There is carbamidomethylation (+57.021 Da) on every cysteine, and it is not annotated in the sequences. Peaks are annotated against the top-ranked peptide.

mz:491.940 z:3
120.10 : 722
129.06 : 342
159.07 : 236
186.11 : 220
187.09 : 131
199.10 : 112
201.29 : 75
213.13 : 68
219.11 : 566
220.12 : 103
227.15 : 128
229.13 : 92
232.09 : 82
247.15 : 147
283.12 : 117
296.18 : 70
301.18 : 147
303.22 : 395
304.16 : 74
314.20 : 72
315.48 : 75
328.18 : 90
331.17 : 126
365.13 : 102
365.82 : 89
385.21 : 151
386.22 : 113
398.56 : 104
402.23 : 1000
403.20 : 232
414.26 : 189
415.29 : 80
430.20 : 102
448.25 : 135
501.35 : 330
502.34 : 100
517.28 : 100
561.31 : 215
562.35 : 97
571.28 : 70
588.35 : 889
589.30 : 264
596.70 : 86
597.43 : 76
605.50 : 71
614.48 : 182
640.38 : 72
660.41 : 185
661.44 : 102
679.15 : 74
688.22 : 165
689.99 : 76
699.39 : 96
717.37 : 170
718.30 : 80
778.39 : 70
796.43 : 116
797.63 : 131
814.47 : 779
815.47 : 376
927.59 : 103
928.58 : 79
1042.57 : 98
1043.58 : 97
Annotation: 303.22: y3, 402.23: y4, 501.35: y5, 588.35: y6, 717.37: y7, 814.47: y8, 927.59: y9, 1042.57: y10, 614.48: y12²⁺, 688.22: y13²⁺, 247.15: b2, 660.41: b6, 331.17: b6²⁺, 571.28: y6-NH3, 699.39: y7-H2O, 796.43: y8-H2O, 605.50: y12-H2O²⁺, 414.26: b4-H2O, 219.11: a2, 229.13: b2-H2O or y2-NH3, 120.10: imm F, 403.20: y4 isotope, 502.34: y5 isotope, 589.30: y6 isotope, 661.44: b6 isotope, 718.30: y7 isotope, 815.47: y8 isotope
Call: VFGKDLPESVVGRA [99%]
Formula: C66H108N18O20; Intensity explained: 65%; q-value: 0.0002; Precursor neutral mass: 1472.798 Da; Residues the ladder does not order: G3-K4, G12-A14

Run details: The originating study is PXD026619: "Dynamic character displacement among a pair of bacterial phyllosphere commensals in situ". Organisms in this study: Rhizobium sp. Leaf68 and Sphingomonas sp. Leaf257. The digest was prepared with trypsin. Mass spectrometer: Orbitrap Fusion. Fragmentation method: HCD. Fragments were measured at unit resolution, so match them within 0.5 m/z.